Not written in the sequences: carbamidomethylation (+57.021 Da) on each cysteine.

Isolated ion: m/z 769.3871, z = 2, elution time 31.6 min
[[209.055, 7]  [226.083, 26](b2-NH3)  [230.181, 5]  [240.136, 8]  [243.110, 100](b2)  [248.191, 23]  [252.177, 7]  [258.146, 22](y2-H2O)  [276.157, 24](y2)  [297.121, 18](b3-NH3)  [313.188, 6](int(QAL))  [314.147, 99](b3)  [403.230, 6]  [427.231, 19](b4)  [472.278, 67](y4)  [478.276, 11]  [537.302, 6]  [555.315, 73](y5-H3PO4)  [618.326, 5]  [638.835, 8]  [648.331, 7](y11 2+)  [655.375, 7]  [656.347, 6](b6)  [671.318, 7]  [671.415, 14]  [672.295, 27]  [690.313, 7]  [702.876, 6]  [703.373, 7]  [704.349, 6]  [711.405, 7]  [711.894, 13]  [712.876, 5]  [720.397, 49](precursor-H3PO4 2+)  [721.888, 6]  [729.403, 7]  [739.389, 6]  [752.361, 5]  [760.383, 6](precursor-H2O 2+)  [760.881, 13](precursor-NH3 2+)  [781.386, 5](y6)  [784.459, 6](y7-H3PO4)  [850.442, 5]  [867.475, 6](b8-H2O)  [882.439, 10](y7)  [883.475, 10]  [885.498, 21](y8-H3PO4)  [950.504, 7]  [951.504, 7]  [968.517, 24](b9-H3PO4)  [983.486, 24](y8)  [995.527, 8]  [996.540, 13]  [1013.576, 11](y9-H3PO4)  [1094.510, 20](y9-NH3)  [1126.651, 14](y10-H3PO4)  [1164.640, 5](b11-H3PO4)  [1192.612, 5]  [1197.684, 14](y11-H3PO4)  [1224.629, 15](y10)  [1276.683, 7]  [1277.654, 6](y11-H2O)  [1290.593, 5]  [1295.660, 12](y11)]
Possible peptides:
#1 NQALQTTKT(+79.97)PVEK | secure, 98%
PTMs: phosphorylation on T9; Elemental formula: C62H109N18O25P; Monoisotopic mass: 1536.7549 Da; Precursor error: +3.1 ppm; Matched intensity: 72%; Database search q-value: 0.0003

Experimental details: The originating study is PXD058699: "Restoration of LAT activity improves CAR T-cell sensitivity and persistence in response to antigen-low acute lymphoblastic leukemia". Sample: Homo sapiens. Sample conditions: strain: Jurkat (CD22BBz CAR clone) co-incubated with NALM6; material: cells; time: 15 min co-incubation; extract: phosphopeptides (TiO2 and Fe-NTA enrichment); fraction: high pH fraction 11. The enzyme used for digestion was trypsin. Which instrument and fragmentation? Q Exactive HF-X and HCD.